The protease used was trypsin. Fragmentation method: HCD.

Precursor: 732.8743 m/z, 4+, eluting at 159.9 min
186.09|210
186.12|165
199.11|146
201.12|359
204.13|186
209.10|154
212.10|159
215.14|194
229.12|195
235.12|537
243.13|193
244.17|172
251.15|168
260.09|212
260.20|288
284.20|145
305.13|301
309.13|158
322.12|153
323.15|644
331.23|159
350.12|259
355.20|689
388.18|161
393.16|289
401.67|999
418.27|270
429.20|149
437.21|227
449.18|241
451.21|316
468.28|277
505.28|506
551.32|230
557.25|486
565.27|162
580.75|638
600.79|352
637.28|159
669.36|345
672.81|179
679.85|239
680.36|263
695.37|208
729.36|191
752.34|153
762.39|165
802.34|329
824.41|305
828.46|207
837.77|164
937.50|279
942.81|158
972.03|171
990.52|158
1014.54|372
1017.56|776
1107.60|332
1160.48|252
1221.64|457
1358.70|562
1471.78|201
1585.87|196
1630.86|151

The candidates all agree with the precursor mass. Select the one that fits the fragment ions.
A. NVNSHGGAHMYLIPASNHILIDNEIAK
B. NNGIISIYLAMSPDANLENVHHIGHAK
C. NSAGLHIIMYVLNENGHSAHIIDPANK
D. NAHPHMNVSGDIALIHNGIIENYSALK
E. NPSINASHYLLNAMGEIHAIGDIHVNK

D fits best. b and y ions matched: 2 for A, 0 for B, 1 for C, 24 for D and 1 for E.

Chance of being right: 0.99
Annotated peaks:
186.09,b2
201.12,y4-17^2
209.10,int. AH
215.14,int. IE-28
229.12,int. DI
235.12,int. HP
243.13,int. IE
251.15,int. IH
260.09,int. SGD
260.20,y2
284.20,int. GII
305.13,b3-18
323.15,b3
331.23,y3
393.16,b7-17^2
401.67,b7^2
418.27,y4
451.21,b8^2
557.25,b5
580.75,b11^2
637.28,b12^2
672.81,b13^2
679.85,y12^2
680.36,y12^2 isotope
695.37,y6
729.36,b14^2
802.34,b7
824.41,y7
828.46,y15^2
937.50,y8
1014.54,y19^2
1107.60,y10
1160.48,b11
1221.64,y11
1358.70,y12
1471.78,y13